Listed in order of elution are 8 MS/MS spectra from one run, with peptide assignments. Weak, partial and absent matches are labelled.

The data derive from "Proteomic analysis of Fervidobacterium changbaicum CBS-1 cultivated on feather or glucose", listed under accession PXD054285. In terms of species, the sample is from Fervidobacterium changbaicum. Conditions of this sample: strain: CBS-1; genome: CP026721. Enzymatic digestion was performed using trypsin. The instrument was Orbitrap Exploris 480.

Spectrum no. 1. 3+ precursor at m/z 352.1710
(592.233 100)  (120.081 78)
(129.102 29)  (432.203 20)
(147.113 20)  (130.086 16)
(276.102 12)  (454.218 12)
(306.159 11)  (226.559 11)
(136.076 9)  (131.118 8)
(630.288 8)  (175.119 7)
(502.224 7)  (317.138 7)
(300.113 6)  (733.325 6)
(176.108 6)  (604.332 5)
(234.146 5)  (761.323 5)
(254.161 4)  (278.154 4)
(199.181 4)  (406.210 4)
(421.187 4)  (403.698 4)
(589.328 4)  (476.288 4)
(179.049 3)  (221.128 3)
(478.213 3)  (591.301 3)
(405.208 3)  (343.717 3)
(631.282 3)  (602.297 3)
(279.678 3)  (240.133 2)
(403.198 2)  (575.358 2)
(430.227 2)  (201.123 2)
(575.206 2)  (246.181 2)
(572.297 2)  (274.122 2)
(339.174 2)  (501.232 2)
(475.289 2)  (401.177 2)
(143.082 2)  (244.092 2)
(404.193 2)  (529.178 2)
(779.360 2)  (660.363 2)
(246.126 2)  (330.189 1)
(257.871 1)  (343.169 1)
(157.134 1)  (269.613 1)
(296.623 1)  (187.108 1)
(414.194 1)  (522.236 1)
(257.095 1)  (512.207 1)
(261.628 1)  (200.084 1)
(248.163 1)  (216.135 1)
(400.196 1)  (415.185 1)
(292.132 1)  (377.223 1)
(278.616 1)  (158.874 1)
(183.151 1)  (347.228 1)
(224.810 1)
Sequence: FTERDGAMK
Match confidence: 99%
Formula: C44H71N13O15S
Explained intensity: 36%
Bond coverage: 6 of 8
Ion assignments: {"imm. F": 120.08, "y1-H2O": 129.10, "y1-NH3": 130.09, "y1": 147.11, "a2": 221.13, "internal DGA": 244.09, "y2": 278.15, "y6^2": 339.17, "internal RDGA": 400.20, "internal ERD": 401.18, "y7^2": 403.70, "y4": 406.21, "y8^2": 454.22, "internal TERD": 502.22, "b5-H2O": 631.28}

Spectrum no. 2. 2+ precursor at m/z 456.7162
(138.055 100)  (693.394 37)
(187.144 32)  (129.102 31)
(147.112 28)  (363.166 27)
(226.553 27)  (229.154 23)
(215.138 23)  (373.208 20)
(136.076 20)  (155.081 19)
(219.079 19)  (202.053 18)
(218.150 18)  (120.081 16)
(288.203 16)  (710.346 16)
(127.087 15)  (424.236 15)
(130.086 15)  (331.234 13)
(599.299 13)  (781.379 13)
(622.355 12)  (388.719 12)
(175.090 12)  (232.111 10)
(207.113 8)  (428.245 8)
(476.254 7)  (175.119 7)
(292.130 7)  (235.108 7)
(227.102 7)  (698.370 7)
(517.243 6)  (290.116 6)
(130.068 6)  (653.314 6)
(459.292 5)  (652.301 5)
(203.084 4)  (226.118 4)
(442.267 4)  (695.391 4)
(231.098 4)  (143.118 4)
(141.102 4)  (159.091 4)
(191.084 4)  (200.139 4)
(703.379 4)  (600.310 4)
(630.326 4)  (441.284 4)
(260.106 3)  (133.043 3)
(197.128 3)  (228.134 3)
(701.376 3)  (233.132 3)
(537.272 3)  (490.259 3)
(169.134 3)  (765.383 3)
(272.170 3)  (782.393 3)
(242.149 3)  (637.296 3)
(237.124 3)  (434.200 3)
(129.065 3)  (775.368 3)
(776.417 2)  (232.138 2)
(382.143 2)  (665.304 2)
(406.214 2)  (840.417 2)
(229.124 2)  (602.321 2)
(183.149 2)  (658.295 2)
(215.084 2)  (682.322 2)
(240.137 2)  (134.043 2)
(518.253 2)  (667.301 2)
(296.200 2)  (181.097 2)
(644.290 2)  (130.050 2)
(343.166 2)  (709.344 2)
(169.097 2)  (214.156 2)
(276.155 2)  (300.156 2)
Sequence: MAGYSDLR
Match confidence: 90%
Formula: C38H61N11O13S
Explained intensity: 12%
Bond coverage: 6 of 7
Ion assignments: {"imm. Y": 136.08, "a2": 175.09, "y1": 175.12, "b2": 203.08, "a3": 232.11, "y4-NH3^2": 237.12, "b3": 260.11, "y2": 288.20, "y4": 490.26, "y6": 710.35, "y7": 781.38}
Probably co-isolated: AM[Oxidation]AYQIAK (2+), giving y1 147.11, y2 218.15, b2 219.08, b3 290.12, y3 331.23, y4 459.29, y5 622.36, y6 693.39

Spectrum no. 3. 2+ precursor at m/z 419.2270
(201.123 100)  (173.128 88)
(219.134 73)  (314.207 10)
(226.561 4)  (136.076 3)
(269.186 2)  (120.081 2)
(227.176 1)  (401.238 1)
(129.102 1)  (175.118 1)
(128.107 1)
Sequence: YSELIGR
Match confidence: 60%
Ion assignments: {"imm. Y": 136.08, "y1": 175.12}

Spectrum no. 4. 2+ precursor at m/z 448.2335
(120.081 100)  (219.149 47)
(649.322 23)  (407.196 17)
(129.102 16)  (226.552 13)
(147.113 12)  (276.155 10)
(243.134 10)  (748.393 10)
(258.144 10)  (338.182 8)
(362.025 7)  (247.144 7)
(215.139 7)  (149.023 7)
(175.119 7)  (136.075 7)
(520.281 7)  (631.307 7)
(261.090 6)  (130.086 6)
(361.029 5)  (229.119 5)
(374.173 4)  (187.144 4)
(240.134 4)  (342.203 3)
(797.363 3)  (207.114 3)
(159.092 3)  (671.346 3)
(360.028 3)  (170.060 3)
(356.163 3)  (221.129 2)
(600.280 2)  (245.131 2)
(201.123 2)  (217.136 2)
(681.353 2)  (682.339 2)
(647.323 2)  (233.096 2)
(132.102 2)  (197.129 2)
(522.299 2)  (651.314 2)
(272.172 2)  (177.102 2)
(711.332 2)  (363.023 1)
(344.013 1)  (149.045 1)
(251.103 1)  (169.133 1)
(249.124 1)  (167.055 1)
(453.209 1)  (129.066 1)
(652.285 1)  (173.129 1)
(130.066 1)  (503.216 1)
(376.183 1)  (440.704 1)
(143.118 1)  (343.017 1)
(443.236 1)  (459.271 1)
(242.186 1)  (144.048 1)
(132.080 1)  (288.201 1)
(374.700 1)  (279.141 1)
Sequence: FVEIMEK
Match confidence: 99%
Formula: C41H66N8O12S
Explained intensity: 71%
Bond coverage: 6 of 6
Ion assignments: {"imm. F": 120.08, "y1-H2O": 129.10, "y1-NH3": 130.09, "y1": 147.11, "internal VE-CO": 201.12, "internal EI-CO": 215.14, "internal IM-CO": 217.14, "a2": 219.15, "internal VE": 229.12, "internal ME-CO": 233.10, "internal EI": 243.13, "internal IM": 245.13, "b2": 247.14, "y2-H2O": 258.14, "internal ME": 261.09, "y2": 276.16, "internal VEI": 342.20, "internal EIM-H2O": 356.16, "internal EIM": 374.17, "y6^2": 374.70, "b3": 376.18, "y3": 407.20, "internal EIME": 503.22, "y4": 520.28, "y5-H2O": 631.31, "y5": 649.32, "y6": 748.39}

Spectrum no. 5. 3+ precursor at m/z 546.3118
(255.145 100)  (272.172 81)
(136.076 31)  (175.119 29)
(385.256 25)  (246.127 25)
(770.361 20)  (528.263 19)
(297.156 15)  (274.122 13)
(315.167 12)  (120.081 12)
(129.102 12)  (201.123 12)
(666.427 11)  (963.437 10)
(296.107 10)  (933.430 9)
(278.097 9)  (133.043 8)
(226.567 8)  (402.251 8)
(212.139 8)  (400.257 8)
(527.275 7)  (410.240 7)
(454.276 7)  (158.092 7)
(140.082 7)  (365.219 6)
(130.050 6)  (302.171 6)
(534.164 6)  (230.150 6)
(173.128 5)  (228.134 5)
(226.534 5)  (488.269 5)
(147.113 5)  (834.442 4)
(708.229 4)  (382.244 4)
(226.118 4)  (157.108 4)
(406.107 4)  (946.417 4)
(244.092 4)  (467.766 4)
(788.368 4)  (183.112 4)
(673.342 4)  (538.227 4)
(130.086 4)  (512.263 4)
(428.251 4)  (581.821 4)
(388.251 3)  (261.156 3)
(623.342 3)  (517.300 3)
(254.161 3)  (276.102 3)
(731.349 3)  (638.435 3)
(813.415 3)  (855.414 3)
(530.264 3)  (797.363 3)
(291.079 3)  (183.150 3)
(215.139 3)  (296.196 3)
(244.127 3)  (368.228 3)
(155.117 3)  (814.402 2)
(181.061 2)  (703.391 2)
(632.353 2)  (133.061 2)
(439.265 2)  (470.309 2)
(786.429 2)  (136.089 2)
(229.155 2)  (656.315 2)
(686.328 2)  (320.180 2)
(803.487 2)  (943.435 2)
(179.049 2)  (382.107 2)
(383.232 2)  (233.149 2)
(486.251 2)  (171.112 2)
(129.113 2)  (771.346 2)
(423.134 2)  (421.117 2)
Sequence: TIRVPVHMVETINK
Match confidence: 90%
Formula: C72H125N21O20S
Explained intensity: 12%
Bond coverage: 10 of 13
Ion assignments: {"y1-H2O": 129.10, "imm. R": 129.11, "y1-NH3": 130.09, "y1": 147.11, "b2": 215.14, "y2-NH3": 244.13, "y2": 261.16, "b7^2": 402.25, "b8^2": 467.77, "b4": 470.31, "y8^2": 486.25, "b9^2": 517.30, "y9-NH3^2": 527.28, "b10^2": 581.82, "b11-H2O^2": 623.34, "b11^2": 632.35, "a6": 638.44, "b6": 666.43, "y6": 703.39, "b7": 803.49, "y7": 834.44}

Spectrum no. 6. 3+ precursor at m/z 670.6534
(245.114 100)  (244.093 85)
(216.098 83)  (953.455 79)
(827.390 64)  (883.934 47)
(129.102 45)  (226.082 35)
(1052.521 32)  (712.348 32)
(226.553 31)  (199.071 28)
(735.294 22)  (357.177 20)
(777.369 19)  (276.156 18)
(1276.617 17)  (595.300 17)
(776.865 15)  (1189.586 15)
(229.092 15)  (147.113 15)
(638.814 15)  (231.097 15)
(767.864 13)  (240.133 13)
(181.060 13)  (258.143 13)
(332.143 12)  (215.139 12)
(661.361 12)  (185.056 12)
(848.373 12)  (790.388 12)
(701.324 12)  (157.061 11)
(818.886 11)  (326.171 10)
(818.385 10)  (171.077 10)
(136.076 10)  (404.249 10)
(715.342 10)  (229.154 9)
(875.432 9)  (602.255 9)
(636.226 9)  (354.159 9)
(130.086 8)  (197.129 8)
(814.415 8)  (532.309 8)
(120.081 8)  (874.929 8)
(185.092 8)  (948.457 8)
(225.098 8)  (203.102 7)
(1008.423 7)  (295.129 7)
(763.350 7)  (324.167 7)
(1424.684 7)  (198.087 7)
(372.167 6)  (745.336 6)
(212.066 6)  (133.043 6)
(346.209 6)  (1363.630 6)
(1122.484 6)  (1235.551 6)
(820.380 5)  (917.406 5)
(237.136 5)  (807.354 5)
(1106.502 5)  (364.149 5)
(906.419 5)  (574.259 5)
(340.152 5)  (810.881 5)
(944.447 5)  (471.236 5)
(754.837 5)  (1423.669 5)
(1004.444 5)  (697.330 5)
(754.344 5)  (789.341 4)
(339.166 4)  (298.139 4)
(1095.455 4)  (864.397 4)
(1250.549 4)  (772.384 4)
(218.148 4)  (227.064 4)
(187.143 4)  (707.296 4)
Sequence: NELTEFSHVYEEQKEK
Match confidence: 99%
Formula: C88H132N22O32
Explained intensity: 63%
Bond coverage: 14 of 15
Ion assignments: {"imm. F": 120.08, "y1-H2O": 129.10, "y1-NH3": 130.09, "imm. Y": 136.08, "y1": 147.11, "internal LT-CO": 187.14, "internal LT-H2O": 197.13, "internal TE-CO": 203.10, "internal LT": 215.14, "a2": 216.10, "internal SH": 225.10, "b2-H2O": 226.08, "b2-NH3": 227.06, "internal TE": 231.10, "internal HV": 237.14, "b2": 244.09, "y2-H2O": 258.14, "y2": 276.16, "internal SHV": 324.17, "b3-H2O": 339.17, "b3-NH3": 340.15, "internal FSH-H2O": 354.16, "b3": 357.18, "internal EFS": 364.15, "internal FSH": 372.17, "y3": 404.25, "internal FSHV": 471.24, "y4": 532.31, "y9^2": 595.30, "y10^2": 638.81, "y11^2": 712.35, "y12-H2O^2": 767.86, "y6-H2O": 772.38, "y12^2": 776.87, "y12^2 13C": 777.37, "y6": 790.39, "y13-H2O^2": 818.39, "y13-NH3^2": 818.89, "y13^2": 827.39, "y14-H2O^2": 874.93, "y14-H2O^2 13C": 875.43, "y14^2": 883.93, "y15^2": 948.46, "y7": 953.46, "y8": 1052.52, "y9": 1189.59, "y10": 1276.62, "y11": 1423.67, "y11 13C": 1424.68}

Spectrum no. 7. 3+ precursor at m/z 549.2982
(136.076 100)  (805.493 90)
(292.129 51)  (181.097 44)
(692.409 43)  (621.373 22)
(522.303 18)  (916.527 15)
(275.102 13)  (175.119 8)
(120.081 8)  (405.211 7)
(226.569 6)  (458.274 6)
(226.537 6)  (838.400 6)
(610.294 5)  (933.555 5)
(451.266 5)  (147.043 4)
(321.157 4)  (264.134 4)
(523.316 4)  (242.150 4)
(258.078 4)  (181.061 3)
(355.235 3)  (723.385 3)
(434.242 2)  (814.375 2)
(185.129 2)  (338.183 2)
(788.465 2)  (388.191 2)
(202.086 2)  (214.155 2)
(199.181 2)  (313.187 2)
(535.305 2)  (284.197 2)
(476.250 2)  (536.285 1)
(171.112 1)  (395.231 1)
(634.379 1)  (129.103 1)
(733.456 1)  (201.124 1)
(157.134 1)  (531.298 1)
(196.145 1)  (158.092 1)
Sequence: HIGEVYDVVVTSVTK
Match confidence: 90%
Formula: C74H120N18O24
Explained intensity: 20%
Bond coverage: 4 of 14
Ion assignments: {"y1-H2O": 129.10, "imm. Y": 136.08, "y5": 535.31, "b5": 536.29, "y6": 634.38, "b7": 814.38}
Probably co-isolated: YQLAVALYR (2+), giving y1 175.12, b2 292.13, y2 338.18, b3 405.21, y3 451.27, b4 476.25, y4 522.30, y5 621.37, y6 692.41, y7 805.49, y8 933.56

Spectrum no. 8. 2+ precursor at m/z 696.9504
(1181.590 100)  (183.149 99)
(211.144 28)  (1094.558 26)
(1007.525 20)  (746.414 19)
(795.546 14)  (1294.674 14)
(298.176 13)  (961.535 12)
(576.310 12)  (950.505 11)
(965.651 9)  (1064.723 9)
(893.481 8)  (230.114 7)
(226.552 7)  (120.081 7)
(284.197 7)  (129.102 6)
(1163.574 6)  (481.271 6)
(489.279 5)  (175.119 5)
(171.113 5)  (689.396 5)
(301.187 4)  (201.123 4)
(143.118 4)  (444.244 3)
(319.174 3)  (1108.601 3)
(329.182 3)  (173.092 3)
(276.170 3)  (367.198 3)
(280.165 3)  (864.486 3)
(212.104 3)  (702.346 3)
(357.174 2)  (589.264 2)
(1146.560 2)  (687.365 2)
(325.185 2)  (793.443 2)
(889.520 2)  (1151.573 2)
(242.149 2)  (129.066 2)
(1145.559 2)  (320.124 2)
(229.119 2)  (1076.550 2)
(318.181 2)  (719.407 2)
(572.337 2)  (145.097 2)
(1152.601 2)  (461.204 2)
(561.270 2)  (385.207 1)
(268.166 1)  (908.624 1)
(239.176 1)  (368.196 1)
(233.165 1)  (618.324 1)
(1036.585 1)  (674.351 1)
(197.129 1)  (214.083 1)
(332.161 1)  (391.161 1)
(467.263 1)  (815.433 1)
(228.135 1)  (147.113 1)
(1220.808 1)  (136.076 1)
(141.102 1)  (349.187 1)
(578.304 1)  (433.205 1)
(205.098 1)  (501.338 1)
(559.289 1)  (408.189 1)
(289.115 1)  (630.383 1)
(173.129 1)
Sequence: TAGVVGIPVVLIVR
Match confidence: 80%
Other candidates: TAGVVGIPVVIIVR (confidence 10%)
Leucine and isoleucine cannot be told apart here.
Ion assignments, assuming the first: {"a2": 145.10, "b2": 173.09, "y1": 175.12, "b3-H2O": 212.10, "b3": 230.11, "a4": 301.19, "b4": 329.18, "b6-H2O": 467.26, "y7": 795.55, "y8": 908.62, "y9": 965.65, "y10": 1064.72, "y12": 1220.81}
Probably co-isolated: GLIFPAYEQLLK (2+), giving y1 147.11, b2 171.11, b3 284.20, y4 501.34, y5 630.38, y6 793.44, y7 864.49, y8 961.54, y9 1108.60